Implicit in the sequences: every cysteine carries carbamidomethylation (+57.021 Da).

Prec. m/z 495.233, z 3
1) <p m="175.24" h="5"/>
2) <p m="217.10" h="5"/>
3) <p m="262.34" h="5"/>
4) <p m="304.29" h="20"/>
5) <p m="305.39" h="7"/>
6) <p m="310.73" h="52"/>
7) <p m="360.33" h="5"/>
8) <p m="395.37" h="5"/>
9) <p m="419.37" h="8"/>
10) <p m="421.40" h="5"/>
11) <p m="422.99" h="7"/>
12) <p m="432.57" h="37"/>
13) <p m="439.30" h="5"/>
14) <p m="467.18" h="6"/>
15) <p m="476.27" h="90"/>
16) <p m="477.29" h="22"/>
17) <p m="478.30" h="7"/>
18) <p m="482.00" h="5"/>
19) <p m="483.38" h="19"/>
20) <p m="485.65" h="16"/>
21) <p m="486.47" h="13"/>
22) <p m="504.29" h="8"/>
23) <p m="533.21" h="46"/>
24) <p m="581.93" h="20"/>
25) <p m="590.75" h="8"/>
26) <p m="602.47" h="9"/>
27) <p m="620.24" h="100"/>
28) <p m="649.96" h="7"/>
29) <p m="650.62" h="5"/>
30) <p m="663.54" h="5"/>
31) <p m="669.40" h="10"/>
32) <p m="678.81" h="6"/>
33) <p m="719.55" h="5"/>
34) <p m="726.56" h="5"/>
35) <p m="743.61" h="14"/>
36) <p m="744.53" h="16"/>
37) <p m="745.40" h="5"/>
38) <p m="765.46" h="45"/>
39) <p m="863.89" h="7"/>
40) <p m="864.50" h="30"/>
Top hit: KYFYYVSGGDER, probability 99%
Mods: none
Elemental formula: C69H94N16O21
Theoretical neutral mass: 1482.6779 Da
Intensity explained: 75%
Bond coverage: 9 of 11
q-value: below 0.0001
Residues whose order the peaks leave open: K1-F3
Fragment ions: 620.24 (y6), 476.27 (y4), 310.73 (y6(2+)), 533.21 (y5), 765.46 (b5), 432.57 (b6(2+)), 864.50 (b6), 477.29 (y4+i), 581.93 (b10-H2O(2+)), 304.29 (y2), 669.40 (y11-H2O(2+)), 602.47 (b4), 419.37 (y3), 590.75 (b10(2+)), 360.33 (y7(2+)), 719.55 (y7), 421.40 (b3-H2O), 439.30 (b3), 175.24 (y1)

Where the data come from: Biological source: Verticillium longisporum. Experimental condition: strain: Vl43; material: culture supernatant (exoproteome); medium: simulated xylem medium; time: 4 days in test medium after 4 days pre-culture. Proteins were cut into peptides with trypsin. Fragmentation was carried out by CID, with LTQ Orbitrap Velos as the instrument. Fragment m/z values are accurate only to about 0.5.